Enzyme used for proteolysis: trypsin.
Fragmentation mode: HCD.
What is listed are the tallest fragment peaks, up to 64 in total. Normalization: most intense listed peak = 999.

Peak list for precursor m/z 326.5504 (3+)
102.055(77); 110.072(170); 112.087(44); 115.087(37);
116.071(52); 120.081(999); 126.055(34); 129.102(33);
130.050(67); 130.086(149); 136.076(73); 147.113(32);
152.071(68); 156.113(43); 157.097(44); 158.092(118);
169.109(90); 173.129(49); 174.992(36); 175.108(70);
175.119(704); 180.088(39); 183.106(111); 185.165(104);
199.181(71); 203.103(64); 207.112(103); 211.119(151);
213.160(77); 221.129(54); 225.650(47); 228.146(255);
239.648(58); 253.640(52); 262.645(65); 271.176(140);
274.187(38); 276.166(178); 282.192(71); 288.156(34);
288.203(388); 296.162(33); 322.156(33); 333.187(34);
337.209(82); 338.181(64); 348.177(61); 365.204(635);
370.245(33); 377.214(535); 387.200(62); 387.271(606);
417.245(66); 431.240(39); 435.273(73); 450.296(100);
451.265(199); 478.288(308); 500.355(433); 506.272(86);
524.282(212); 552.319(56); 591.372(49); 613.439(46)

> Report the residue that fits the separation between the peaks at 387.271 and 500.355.
A residue mass of 113.084, that of leucine or isoleucine (L/I), matches the observed gap of 113.084.

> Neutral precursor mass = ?
976.629 Da, found by subtracting 1.00728 from the m/z and multiplying the difference by 3.

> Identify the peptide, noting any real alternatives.
ARHLLVLR
Assignment confidence: very high, 99%

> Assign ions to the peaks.
175.119 = y1, 288.203 = y2, 387.271 = y3, 500.355 = y4, 613.439 = y5, 228.146 = b2, 365.204 = b3, 183.106 = b3++, 478.288 = b4, 239.648 = b4++, 591.372 = b5, 158.092 = y1-NH3, 271.176 = y2-NH3, 370.245 = y3-NH3, 211.119 = b2-NH3, 348.177 = b3-NH3, 337.209 = a3, 450.296 = a4, 185.165 = LV-CO internal, 213.160 = LV internal, 110.072 = Imm-H, 112.087 = Imm-R-NH3

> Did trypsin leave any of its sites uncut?
1, located after R2.